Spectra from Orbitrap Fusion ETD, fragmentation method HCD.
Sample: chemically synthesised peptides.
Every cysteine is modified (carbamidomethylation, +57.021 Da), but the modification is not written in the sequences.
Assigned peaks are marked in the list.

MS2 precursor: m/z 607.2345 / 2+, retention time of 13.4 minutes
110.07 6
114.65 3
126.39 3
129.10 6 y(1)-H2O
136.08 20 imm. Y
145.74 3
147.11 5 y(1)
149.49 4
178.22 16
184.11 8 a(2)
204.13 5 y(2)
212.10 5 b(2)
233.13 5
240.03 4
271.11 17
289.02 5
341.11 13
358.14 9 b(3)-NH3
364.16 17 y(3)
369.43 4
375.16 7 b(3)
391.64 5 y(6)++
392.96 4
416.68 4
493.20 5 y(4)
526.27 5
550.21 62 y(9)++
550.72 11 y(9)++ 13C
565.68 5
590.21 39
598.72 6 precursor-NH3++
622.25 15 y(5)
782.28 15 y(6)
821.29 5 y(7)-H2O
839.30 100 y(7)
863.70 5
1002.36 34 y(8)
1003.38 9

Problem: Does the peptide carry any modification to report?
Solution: Negative.

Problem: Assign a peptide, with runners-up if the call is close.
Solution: NPYGCEECGK (almost certain, 99%)

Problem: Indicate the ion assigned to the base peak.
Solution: The peak at m/z 839.30 belongs to y(7), i.e. the last 7 residues (GCEECGK), charge 1+.